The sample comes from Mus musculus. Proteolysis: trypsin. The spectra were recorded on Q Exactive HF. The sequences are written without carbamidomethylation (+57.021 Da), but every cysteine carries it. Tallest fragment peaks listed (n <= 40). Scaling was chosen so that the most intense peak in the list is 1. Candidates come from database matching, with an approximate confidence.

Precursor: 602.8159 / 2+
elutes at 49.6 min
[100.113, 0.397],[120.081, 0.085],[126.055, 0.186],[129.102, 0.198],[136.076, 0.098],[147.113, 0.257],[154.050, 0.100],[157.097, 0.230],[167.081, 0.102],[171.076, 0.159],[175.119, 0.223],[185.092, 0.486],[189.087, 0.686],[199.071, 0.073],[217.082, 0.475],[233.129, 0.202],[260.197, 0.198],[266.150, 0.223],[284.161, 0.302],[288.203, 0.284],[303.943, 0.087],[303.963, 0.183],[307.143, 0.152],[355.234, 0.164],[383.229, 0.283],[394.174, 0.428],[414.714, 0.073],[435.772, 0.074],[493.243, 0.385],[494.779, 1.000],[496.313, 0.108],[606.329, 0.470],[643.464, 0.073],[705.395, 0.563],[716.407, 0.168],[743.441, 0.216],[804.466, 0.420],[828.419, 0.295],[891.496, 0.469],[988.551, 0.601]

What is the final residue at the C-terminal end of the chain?
The residue is lysine (K).

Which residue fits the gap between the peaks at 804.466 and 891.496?
A residue mass of 87.032, that of serine (S), matches the observed gap of 87.030.

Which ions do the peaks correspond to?
  147.113 y(1)+
  307.143 y(2)+
  394.174 y(3)+
  493.243 y(4)+
  606.329 y(5)+
  705.395 y(6)+
  804.466 y(7)+
  891.496 y(8)+
  988.551 y(9)+
  494.779 y(9)++
  217.082 b(2)+
  129.102 y(1)-H2O+
  199.071 b(2)-H2O+
  189.087 a(2)+
  157.097 internal PS-CO
  167.081 internal PS-H2O
  185.092 internal PS
  266.150 internal PSV-H2O
  284.161 internal PSV
  383.229 internal PSVV
  496.313 internal PSVVI

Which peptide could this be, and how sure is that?
SEPSVVIVSCK (confident)

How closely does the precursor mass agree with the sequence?
Using the theoretical m/z of 602.8157, one obtains an error of +0.3 ppm.